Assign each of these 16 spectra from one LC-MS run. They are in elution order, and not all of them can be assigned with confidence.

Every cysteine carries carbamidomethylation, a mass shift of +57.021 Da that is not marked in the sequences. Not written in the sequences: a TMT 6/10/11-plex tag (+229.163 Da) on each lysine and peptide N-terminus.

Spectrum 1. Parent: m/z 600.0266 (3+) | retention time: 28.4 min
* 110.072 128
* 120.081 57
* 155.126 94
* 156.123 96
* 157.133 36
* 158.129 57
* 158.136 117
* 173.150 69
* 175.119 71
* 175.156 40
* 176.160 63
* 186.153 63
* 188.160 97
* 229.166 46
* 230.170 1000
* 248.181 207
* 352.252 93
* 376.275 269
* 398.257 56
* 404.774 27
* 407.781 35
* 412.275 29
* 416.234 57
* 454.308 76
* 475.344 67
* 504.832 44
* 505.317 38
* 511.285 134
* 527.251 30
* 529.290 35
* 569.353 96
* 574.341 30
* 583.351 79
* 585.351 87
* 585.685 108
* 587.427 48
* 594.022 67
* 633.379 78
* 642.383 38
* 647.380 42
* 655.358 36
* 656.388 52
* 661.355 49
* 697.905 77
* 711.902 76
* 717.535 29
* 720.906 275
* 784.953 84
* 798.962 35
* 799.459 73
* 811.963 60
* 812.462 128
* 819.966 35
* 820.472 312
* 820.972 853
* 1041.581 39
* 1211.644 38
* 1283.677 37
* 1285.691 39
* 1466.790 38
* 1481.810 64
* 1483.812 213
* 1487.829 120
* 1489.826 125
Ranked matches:
- KLNVTEQEK with a sodium ion in place of a proton (+21.982 Da); the site is not settled: 40%
Assigned peaks:
  376.275 y1
  505.317 y2
  633.379 y3
  1211.644 y8
  587.427 b1
  407.781 b3(2+)
  583.351 b6(2+)
  647.380 b7(2+)
  711.902 b8(2+)
  574.341 b6-H2O(2+)
  594.022 p-H2O(3+)
  230.170 cleaved tag

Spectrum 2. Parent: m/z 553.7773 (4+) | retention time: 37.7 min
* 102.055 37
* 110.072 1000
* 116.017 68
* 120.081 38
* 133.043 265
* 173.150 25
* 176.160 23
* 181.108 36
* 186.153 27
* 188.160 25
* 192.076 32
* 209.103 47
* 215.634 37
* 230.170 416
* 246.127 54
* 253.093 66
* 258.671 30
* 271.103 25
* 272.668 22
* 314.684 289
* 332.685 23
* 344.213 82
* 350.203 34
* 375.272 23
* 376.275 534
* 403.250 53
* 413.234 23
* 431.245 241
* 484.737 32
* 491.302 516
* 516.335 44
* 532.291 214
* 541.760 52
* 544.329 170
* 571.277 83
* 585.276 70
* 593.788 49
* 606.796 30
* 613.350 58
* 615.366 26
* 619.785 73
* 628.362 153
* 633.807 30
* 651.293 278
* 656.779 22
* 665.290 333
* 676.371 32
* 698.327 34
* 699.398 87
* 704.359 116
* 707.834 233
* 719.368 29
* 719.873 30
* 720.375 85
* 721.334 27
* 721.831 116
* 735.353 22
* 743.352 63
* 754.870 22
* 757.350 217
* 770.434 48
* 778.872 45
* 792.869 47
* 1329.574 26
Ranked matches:
- NSLCIENSCIAAHDK and a sodium ion in place of a proton (+21.982 Da), position not fixed by the fragments: 90%
Assigned peaks:
  376.275 y1
  491.302 y2
  628.362 y3
  314.684 y3(2+)
  699.398 y4
  350.203 y4(2+)
  770.434 y5
  698.327 y10(2+)
  754.870 y11(2+)
  344.213 b1
  431.245 b2
  544.329 b3
  704.359 b4
  1329.574 b9
  413.234 b2-H2O
  403.250 a2
  516.335 a3
  181.108 int(AH-CO)
  209.103 int(AH)
  253.093 int(HD)
  110.072 imm. H
  133.043 imm. C(cam)
  230.170 cleaved tag

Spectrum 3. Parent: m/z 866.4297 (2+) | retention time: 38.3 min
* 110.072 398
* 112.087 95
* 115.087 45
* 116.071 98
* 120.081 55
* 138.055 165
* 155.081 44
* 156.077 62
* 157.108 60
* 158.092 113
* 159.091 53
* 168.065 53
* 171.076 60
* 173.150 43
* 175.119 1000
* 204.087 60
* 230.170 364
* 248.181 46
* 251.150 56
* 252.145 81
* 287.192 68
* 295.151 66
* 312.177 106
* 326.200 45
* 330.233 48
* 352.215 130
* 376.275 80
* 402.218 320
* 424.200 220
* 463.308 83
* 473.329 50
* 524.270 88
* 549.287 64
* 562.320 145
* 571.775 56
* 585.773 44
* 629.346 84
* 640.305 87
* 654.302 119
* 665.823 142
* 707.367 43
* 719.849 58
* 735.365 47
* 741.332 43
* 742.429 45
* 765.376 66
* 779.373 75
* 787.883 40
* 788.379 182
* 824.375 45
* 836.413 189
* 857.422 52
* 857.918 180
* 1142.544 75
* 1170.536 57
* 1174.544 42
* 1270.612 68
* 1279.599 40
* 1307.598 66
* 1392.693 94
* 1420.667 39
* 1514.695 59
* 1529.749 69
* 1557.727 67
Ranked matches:
- GDFWLGNEHIHR plus a sodium ion in place of a proton (+21.982 Da), site not determined: 90%
Assigned peaks:
  175.119 y1
  312.177 y2
  562.320 y4
  665.823 y10(2+)
  287.192 b1
  402.218 b2
  549.287 b3
  735.365 b4
  1170.536 b8
  1307.598 b9
  654.302 b9(2+)
  1557.727 b11
  779.373 b11(2+)
  157.108 y1-H2O
  158.092 y1-NH3
  295.151 y2-NH3
  707.367 a4
  1142.544 a8
  1279.599 a9
  1529.749 a11
  857.422 p-H2O(2+)
  857.918 p-NH3(2+)
  251.150 int(HI)
  110.072 imm. H
  112.087 imm. R-NH3
  120.081 imm. F
  159.091 imm. W
  230.170 cleaved tag

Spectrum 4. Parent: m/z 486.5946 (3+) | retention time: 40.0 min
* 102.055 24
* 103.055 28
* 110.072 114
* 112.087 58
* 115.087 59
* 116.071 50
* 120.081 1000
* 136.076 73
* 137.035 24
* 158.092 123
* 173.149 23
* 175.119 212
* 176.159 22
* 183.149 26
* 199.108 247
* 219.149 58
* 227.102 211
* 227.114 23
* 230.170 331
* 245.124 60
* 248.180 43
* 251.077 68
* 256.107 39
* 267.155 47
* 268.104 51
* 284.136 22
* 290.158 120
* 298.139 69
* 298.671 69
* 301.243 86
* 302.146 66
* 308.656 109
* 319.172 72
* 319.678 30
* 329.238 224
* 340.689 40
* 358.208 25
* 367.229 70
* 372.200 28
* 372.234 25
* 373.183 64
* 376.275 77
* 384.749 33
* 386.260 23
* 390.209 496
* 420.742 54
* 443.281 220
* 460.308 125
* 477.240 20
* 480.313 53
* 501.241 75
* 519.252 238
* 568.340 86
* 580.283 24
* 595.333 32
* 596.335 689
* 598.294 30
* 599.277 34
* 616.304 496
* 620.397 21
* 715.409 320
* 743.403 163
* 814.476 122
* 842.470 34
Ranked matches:
- VNH(ox)FVPEAGSR: 90%
Explained intensity: 83%; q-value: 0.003
Assigned peaks:
  175.119 y1
  319.172 y3
  390.209 y4
  519.252 y5
  616.304 y6
  308.656 y6(2+)
  329.238 b1
  443.281 b2
  596.335 b3
  298.671 b3(2+)
  743.403 b4
  842.470 b5
  158.092 y1-NH3
  245.124 y2-NH3
  302.146 y3-NH3
  372.200 y4-H2O
  373.183 y4-NH3
  501.241 y5-H2O
  598.294 y6-H2O
  599.277 y6-NH3
  290.158 b3-NH3(2+)
  301.243 a1
  568.340 a3
  715.409 a4
  814.476 a5
  199.108 int(PE-CO)
  227.102 int(PE)
  268.104 int(NH(ox))
  298.139 int(PEA)
  102.055 imm. E
  110.072 imm. H
  112.087 imm. R-NH3
  120.081 imm. F
  230.170 cleaved tag

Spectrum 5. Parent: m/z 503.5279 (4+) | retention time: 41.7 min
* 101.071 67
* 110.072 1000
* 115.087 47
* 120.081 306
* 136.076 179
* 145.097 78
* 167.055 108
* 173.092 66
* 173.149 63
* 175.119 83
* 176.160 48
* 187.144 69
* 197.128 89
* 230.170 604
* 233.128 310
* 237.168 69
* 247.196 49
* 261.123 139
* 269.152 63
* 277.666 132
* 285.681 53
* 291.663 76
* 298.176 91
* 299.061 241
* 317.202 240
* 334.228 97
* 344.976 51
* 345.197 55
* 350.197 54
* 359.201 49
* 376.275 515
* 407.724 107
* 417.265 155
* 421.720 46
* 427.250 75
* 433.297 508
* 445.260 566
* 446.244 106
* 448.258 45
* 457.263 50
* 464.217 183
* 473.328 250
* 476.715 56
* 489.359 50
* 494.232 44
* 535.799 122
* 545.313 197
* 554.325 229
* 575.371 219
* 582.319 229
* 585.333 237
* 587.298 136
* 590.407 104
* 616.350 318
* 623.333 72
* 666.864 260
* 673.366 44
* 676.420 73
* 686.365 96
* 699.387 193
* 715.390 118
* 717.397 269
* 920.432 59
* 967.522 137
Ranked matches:
- SQHPYVLTEDTLK with a sodium ion in place of a proton (+21.982 Da) (unlocalised): 90%
Assigned peaks:
  376.275 y1
  489.359 y2
  590.407 y3
  535.799 y7(2+)
  585.333 y8(2+)
  666.864 y9(2+)
  715.390 y10(2+)
  317.202 b1
  445.260 b2
  582.319 b3
  291.663 b3(2+)
  421.720 b5(2+)
  427.250 b2-H2O
  417.265 a2
  554.325 a3
  233.128 int(PY-CO)
  261.123 int(PY)
  101.071 imm. Q
  110.072 imm. H
  136.076 imm. Y
  230.170 cleaved tag

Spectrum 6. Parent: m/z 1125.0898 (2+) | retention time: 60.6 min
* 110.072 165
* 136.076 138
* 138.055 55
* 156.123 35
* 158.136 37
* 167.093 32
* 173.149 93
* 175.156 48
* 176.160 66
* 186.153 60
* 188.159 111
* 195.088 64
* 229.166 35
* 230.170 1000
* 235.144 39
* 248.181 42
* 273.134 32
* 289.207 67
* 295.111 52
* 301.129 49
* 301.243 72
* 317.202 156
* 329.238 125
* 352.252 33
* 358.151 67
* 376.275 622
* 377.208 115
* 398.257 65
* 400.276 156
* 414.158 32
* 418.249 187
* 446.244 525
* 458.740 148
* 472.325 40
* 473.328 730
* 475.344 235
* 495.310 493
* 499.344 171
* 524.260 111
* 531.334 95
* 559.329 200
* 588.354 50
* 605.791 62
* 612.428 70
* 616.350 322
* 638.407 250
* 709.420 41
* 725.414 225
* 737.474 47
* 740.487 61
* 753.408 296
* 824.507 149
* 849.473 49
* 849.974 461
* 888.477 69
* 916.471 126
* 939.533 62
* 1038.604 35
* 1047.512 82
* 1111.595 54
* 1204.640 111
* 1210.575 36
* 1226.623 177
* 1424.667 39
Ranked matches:
- SELGHYMYVDSVYVK picked at isotope +1: 99%
Explained intensity: 60%; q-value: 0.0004
Assigned peaks:
  376.275 y1
  475.344 y2
  638.407 y3
  737.474 y4
  824.507 y5
  939.533 y6
  1038.604 y7
  317.202 b1
  446.244 b2
  559.329 b3
  616.350 b4
  753.408 b5
  916.471 b6
  1047.512 b7
  524.260 b7(2+)
  1210.575 b8
  605.791 b8(2+)
  1424.667 b10
  289.207 a1
  418.249 a2
  531.334 a3
  588.354 a4
  725.414 a5
  888.477 a6
  167.093 int(GH-CO)
  195.088 int(GH)
  273.134 int(HY-CO)
  295.111 int(YM)
  301.129 int(HY)
  358.151 int(GHY)
  110.072 imm. H
  136.076 imm. Y
  230.170 cleaved tag

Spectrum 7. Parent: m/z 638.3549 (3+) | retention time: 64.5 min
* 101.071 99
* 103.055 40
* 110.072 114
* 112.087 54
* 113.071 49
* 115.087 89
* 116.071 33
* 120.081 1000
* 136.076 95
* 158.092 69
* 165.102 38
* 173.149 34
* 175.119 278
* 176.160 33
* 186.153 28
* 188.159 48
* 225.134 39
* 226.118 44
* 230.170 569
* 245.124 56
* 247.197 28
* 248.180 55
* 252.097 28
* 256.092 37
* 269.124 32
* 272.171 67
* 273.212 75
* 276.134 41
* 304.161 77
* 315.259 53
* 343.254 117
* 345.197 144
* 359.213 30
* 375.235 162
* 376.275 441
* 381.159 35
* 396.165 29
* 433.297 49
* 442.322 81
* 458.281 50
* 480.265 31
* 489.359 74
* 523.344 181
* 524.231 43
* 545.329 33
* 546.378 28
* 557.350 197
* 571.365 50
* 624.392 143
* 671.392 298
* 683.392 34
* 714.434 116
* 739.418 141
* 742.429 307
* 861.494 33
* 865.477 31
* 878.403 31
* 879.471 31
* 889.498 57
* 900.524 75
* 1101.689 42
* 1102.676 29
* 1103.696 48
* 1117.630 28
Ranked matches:
- LVDNAFQ(deam)RDTFK: 85%
Explained intensity: 58%
Assigned peaks:
  376.275 y1
  523.344 y2
  624.392 y3
  739.418 y4
  343.254 b1
  442.322 b2
  557.350 b3
  671.392 b4
  742.429 b5
  889.498 b6
  315.259 a1
  714.434 a5
  112.087 imm. R-NH3
  120.081 imm. F
  230.170 cleaved tag

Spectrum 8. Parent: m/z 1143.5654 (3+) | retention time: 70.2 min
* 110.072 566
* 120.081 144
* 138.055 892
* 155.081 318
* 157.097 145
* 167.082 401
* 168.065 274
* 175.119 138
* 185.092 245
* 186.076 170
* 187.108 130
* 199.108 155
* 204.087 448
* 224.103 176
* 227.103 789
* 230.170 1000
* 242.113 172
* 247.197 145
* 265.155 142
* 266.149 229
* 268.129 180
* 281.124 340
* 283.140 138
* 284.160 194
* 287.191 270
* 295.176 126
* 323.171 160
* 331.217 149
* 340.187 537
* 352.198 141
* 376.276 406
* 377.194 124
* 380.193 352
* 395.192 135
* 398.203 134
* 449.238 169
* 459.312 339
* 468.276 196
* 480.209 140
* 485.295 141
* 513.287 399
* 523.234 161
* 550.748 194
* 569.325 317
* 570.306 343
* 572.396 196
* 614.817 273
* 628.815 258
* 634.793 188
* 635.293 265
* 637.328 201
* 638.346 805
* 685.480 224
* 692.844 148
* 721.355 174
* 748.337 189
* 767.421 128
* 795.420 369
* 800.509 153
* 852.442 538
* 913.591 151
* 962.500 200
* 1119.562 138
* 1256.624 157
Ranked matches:
- GPEGPQGPP(ox)GHQGPP(ox)GPDECEILDIIM(ox)K: 25%
Assigned peaks:
  376.276 y1
  287.191 b1
  513.287 b3
  570.306 b4
  795.420 b6
  852.442 b7
  1119.562 b10
  1256.624 b11
  628.815 b11(2+)
  692.844 b12(2+)
  721.355 b13(2+)
  459.312 y2-CH4SO
  572.396 y3-CH4SO
  685.480 y4-CH4SO
  800.509 y5-CH4SO
  913.591 y6-CH4SO
  485.295 a3
  767.421 a6
  268.129 int(GPP(ox))
  283.140 int(GPQ)
  380.193 int(PQGP)
  480.209 int(PP(ox)GPD)
  110.072 imm. H
  230.170 cleaved tag

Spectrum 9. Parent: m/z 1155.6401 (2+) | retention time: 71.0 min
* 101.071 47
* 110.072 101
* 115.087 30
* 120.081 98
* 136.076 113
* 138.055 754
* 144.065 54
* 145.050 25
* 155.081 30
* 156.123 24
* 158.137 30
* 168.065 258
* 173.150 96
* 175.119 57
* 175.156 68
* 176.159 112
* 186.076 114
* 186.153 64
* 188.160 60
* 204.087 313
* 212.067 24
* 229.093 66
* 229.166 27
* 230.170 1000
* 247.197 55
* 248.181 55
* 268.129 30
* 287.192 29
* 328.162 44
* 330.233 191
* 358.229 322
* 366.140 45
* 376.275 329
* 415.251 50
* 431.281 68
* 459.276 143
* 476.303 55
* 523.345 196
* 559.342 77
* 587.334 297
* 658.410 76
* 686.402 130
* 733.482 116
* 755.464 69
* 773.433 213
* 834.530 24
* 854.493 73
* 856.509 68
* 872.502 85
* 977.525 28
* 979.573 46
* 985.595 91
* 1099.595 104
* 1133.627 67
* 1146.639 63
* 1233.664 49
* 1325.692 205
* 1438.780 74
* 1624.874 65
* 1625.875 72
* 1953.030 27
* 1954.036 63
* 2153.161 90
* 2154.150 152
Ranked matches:
- QTQVSVLPEGGETPLFK, carrying a sodium ion in place of a proton (+21.982 Da) at an undetermined site: 90%
Assigned peaks:
  376.275 y1
  523.345 y2
  733.482 y4
  834.530 y5
  1325.692 y10
  1438.780 y11
  1624.874 y13
  358.229 b1
  459.276 b2
  587.334 b3
  686.402 b4
  773.433 b5
  872.502 b6
  985.595 b7
  1233.664 b9
  854.493 b6-H2O
  330.233 a1
  431.281 a2
  559.342 a3
  658.410 a4
  1146.639 p-H2O(2+)
  101.071 imm. Q
  120.081 imm. F
  230.170 cleaved tag
  1625.875 y13 13C

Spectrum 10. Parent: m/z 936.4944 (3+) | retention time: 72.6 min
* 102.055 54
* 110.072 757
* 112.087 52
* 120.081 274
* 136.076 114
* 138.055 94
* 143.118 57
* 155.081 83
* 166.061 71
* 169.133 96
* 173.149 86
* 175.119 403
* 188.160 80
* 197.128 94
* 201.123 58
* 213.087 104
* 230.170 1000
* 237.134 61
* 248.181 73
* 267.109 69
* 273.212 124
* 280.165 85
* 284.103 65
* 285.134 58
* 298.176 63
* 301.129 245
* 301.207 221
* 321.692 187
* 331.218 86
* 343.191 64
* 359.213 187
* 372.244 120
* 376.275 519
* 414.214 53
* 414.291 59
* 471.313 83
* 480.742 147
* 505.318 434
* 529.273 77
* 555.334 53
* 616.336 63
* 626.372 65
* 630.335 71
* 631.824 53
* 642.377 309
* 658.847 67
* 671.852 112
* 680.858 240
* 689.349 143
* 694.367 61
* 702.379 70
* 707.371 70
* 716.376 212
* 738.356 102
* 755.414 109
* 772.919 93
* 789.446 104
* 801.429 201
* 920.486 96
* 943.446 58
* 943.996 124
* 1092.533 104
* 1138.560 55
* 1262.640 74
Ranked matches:
- ALCDRDVTVTAIGIGDMFHEK picked at isotope +1: 99%
Explained intensity: 66%; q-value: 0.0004
Assigned peaks:
  376.275 y1
  505.318 y2
  642.377 y3
  321.692 y3(2+)
  789.446 y4
  920.486 y5
  1092.533 y7
  1262.640 y9
  631.824 y9(2+)
  301.207 b1
  414.291 b2
  689.349 b4
  480.742 b6(2+)
  630.335 b9(2+)
  680.858 b10(2+)
  716.376 b11(2+)
  772.919 b12(2+)
  801.429 b13(2+)
  943.996 b16(2+)
  943.446 b6-NH3
  671.852 b10-H2O(2+)
  707.371 b11-H2O(2+)
  273.212 a1
  201.123 int(VT)
  267.109 int(HE)
  285.134 int(FH)
  102.055 imm. E
  110.072 imm. H
  112.087 imm. R-NH3
  120.081 imm. F
  230.170 cleaved tag

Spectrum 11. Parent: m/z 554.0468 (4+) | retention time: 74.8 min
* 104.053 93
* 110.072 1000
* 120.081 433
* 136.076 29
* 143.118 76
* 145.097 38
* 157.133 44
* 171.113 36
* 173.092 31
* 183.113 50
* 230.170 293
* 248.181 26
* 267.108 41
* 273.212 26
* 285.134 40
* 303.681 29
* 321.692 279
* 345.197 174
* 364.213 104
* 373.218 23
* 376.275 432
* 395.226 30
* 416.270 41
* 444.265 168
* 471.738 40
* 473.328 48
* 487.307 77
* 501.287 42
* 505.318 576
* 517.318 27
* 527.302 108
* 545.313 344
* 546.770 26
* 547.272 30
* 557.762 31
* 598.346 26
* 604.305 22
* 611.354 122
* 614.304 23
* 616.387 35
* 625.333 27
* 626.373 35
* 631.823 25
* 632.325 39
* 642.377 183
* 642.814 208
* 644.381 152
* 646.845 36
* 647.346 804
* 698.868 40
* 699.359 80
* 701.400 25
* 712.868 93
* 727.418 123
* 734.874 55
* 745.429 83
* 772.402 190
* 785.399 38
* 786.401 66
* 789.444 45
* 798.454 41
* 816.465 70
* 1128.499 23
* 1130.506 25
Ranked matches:
- DVTVTAIGIGDMFHEK with a sodium ion in place of a proton (+21.982 Da) (unlocalised): 90%
Assigned peaks:
  376.275 y1
  505.318 y2
  642.377 y3
  321.692 y3(2+)
  789.444 y4
  395.226 y4(2+)
  557.762 y7(2+)
  614.304 y8(2+)
  642.814 y9(2+)
  699.359 y10(2+)
  734.874 y11(2+)
  785.399 y12(2+)
  345.197 b1
  444.265 b2
  545.313 b3
  644.381 b4
  745.429 b5
  816.465 b6
  487.307 y2-H2O
  527.302 b3-H2O
  626.373 b4-H2O
  727.418 b5-H2O
  798.454 b6-H2O
  416.270 a2
  517.318 a3
  616.387 a4
  143.118 int(IG-CO)
  145.097 int(TA-CO)
  171.113 int(IG)
  173.092 int(TA)
  267.108 int(HE)
  285.134 int(FH)
  104.053 imm. M
  110.072 imm. H
  120.081 imm. F
  230.170 cleaved tag

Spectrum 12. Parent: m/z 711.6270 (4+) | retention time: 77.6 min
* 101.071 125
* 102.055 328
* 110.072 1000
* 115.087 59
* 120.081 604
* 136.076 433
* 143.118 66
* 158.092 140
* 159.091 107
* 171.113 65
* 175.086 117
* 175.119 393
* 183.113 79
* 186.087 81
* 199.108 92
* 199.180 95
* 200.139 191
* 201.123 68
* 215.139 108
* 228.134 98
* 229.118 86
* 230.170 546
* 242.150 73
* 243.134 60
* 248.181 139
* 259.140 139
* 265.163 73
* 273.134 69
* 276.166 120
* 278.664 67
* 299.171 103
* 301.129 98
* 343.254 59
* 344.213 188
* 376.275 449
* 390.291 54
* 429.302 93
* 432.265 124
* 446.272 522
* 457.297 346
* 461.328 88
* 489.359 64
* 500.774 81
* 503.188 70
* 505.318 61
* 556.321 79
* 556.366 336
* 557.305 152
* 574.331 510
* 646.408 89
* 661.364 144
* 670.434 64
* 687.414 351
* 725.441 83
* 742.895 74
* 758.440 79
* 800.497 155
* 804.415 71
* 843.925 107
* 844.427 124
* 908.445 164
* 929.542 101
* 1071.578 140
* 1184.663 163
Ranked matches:
- NLVW(ox)NAGALHYSDEVEIIQGLTR: 90%
Explained intensity: 74%; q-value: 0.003
Assigned peaks:
  175.119 y1
  276.166 y2
  446.272 y4
  574.331 y5
  687.414 y6
  800.497 y7
  929.542 y8
  344.213 b1
  457.297 b2
  556.366 b3
  758.440 b4
  1071.578 b8
  1184.663 b9
  661.364 b10(2+)
  742.895 b11(2+)
  843.925 b13(2+)
  908.445 b14(2+)
  158.092 y1-NH3
  259.140 y2-NH3
  556.321 y5-H2O
  557.305 y5-NH3
  278.664 y5-H2O(2+)
  429.302 a2
  143.118 int(GL-CO)
  171.113 int(GL)
  186.087 int(NA)
  201.123 int(EV-CO)
  215.139 int(LT)
  229.118 int(EV)
  242.150 int(IQ)
  243.134 int(EI)
  273.134 int(HY-CO)
  299.171 int(IQG)
  301.129 int(HY)
  503.188 int(HYSD)
  101.071 imm. Q
  102.055 imm. E
  110.072 imm. H
  136.076 imm. Y
  159.091 imm. W
  230.170 cleaved tag
  844.427 b13(2+) 13C

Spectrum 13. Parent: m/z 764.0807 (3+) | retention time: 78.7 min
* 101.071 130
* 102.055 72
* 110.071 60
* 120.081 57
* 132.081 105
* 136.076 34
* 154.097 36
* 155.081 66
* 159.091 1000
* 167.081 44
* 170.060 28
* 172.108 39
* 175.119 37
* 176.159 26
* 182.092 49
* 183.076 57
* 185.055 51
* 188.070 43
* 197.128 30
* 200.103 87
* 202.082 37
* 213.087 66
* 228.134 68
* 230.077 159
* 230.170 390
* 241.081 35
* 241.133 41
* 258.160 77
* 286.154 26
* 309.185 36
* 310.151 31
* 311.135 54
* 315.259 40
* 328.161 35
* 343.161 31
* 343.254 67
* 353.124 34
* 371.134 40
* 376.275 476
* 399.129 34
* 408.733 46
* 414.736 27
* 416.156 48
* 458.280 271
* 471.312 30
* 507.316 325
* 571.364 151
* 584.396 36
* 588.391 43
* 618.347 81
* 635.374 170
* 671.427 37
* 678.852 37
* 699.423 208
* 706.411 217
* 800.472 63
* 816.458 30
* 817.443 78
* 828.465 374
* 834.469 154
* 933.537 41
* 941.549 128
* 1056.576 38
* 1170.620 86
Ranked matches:
- LDLQEIN(deam)NWVQAQMK picked at isotope +1: 90%
Explained intensity: 79%
Assigned peaks:
  376.275 y1
  507.316 y2
  635.374 y3
  706.411 y4
  834.469 y5
  933.537 y6
  343.254 b1
  458.280 b2
  571.364 b3
  699.423 b4
  828.465 b5
  941.549 b6
  1056.576 b7
  1170.620 b8
  618.347 y3-NH3
  817.443 y5-NH3
  315.259 a1
  671.427 a4
  800.472 a5
  172.108 int(QA-CO)
  200.103 int(QA)
  202.082 int(N(deam)N-CO)
  228.134 int(VQ)
  230.077 int(N(deam)N)
  258.160 int(WV-CO)
  286.154 int(WV)
  328.161 int(QAQ)
  343.161 int(IN(deam)N)
  416.156 int(N(deam)NW)
  101.071 imm. Q
  102.055 imm. E
  159.091 imm. W
  230.170 cleaved tag

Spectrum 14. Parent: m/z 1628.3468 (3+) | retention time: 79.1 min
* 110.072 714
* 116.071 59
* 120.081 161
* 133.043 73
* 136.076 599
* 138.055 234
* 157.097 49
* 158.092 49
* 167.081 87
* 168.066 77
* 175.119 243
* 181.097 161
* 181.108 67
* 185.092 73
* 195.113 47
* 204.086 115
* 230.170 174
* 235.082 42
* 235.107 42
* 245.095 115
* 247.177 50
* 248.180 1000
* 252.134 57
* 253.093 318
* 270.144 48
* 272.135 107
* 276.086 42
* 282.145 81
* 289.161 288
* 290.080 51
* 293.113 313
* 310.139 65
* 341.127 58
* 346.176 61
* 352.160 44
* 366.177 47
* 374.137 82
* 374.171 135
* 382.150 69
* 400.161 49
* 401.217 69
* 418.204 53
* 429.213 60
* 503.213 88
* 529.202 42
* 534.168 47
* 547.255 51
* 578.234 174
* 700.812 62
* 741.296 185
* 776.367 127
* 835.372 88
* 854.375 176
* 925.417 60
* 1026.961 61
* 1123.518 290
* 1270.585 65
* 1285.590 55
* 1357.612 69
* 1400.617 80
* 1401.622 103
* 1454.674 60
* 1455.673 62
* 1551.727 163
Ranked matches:
- Q(deam)VYEVHDSDDWTIHDFECPMECFCPPSFPTALYCENR picked at isotope +1: 50%
- QVYEVHDSDDWTIHDFECPMECFCPPSFPTALYCENR picked at isotope +2: 40%
Deamidation and a 13C precursor both add about 1 Da.
Assigned peaks (first sequence):
  175.119 y1
  289.161 y2
  418.204 y3
  578.234 y4
  741.296 y5
  854.375 y6
  925.417 y7
  1123.518 y9
  1270.585 y10
  1357.612 y11
  1454.674 y12
  1551.727 y13
  776.367 y13(2+)
  158.092 y1-NH3
  272.135 y2-NH3
  1285.590 b9-H2O
  1400.617 b10-H2O
  700.812 b10-H2O(2+)
  1026.961 b15-H2O(2+)
  157.097 int(PS-CO)
  167.081 int(PS-H2O)
  185.092 int(PS)
  195.113 int(PP)
  235.107 int(SF)
  252.134 int(PTA-H2O)
  253.093 int(HD)
  270.144 int(PTA)
  282.145 int(PPS)
  290.080 int(EC)
  293.113 int(YE)
  346.176 int(FPT)
  352.160 int(VHD)
  366.177 int(EVH)
  400.161 int(HDF)
  401.217 int(WTI)
  429.213 int(PPSF)
  529.202 int(HDFE)
  110.072 imm. H
  120.081 imm. F
  133.043 imm. C(cam)
  136.076 imm. Y
  230.170 cleaved tag
  1401.622 b10-H2O 13C
  1455.673 y12 13C

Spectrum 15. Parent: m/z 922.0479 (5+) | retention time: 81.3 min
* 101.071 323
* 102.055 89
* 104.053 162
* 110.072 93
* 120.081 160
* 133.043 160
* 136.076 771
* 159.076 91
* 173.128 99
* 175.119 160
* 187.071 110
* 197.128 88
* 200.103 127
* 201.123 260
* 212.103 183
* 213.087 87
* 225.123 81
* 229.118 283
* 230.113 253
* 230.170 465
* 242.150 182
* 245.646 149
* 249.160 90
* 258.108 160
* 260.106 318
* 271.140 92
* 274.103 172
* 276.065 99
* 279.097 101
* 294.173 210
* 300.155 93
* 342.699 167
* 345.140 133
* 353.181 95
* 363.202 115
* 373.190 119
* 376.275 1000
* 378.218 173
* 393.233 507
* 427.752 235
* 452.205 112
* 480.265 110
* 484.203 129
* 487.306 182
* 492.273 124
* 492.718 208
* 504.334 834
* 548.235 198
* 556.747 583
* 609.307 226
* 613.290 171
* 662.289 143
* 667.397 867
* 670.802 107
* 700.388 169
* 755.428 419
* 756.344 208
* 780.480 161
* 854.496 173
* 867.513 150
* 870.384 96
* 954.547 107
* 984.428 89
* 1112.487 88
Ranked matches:
- YSEM(ox)NNQIDIMQLQAAQTVTQTSADAIYDCSSLYQK picked at isotope +3: 85%
Explained intensity: 53%; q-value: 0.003
Assigned peaks:
  376.275 y1
  504.334 y2
  667.397 y3
  780.480 y4
  867.513 y5
  954.547 y6
  393.233 b1
  480.265 b2
  609.307 b3
  756.344 b4
  870.384 b5
  984.428 b6
  1112.487 b7
  487.306 y2-NH3
  258.108 int(ADA)
  271.140 int(QAA)
  274.103 int(SAD)
  300.155 int(DAI)
  345.140 int(SADA)
  373.190 int(IMQ)
  101.071 imm. Q
  102.055 imm. E
  104.053 imm. M
  133.043 imm. C(cam)
  136.076 imm. Y
  230.170 cleaved tag

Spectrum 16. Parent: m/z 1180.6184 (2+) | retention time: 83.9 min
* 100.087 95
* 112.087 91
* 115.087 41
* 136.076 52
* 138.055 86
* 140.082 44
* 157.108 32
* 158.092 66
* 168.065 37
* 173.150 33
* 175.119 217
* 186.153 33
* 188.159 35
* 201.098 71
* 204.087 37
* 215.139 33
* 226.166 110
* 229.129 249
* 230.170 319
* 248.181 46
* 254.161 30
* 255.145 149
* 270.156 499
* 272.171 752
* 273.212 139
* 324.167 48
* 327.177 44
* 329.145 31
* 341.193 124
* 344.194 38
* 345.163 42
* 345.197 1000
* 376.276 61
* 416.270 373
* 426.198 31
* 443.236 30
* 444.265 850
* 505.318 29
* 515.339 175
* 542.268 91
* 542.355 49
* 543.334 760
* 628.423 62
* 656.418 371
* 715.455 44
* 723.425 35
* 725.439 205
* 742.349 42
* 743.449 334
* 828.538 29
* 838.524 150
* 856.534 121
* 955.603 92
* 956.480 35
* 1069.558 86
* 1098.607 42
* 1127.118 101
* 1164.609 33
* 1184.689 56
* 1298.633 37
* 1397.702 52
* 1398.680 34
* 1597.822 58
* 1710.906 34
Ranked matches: unknown

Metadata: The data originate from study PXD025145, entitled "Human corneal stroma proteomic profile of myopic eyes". Source species: Homo sapiens. Experimental condition: run type: fraction series; material: corneal stroma tissue (surgical lenticule); clinical group: myopia; tmt channels: low myopia (3 pools) and high myopia (3 pools); fraction: fraction 8. Proteins were proteolysed with trypsin. Recorded with HCD fragmentation (instrument: Q Exactive).